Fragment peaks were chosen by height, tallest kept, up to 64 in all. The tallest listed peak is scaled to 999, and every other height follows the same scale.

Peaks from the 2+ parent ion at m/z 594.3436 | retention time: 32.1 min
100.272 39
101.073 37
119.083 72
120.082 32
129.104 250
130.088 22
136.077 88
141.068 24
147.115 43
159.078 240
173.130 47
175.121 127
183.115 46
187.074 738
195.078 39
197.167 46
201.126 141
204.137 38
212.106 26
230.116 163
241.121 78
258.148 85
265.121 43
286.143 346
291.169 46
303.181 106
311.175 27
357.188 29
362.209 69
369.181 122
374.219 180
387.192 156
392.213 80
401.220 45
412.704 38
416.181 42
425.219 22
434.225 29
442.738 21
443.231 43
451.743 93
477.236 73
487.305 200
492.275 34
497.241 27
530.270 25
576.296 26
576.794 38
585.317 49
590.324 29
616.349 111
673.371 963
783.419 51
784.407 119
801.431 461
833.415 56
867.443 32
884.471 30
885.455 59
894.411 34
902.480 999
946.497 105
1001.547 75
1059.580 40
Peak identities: 147.12 y(1), 204.14 y(2), 291.17 y(3), 362.21 y(4), 477.24 y(5), 590.32 y(6), 833.42 y(8), 946.50 y(9), 1059.58 y(10), 129.10 y(1)-H2O, 130.09 y(1)-NH3, 230.12 y(5)-H2O 2+
Peptide: KIINEIN[Deamidated]ASGK, probability 90%
Calculated monoisotopic mass: 1186.6558 Da; Mass error: +14.2 ppm; Cleavages seen: 9 of 10; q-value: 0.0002; Observed mass: 1186.673 Da; Order taken from the database: N4-E5

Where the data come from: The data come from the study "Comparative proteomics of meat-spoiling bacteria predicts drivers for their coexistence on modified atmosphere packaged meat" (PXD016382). The protease used was trypsin. Run on Q Exactive HF-X, fragmented with HCD.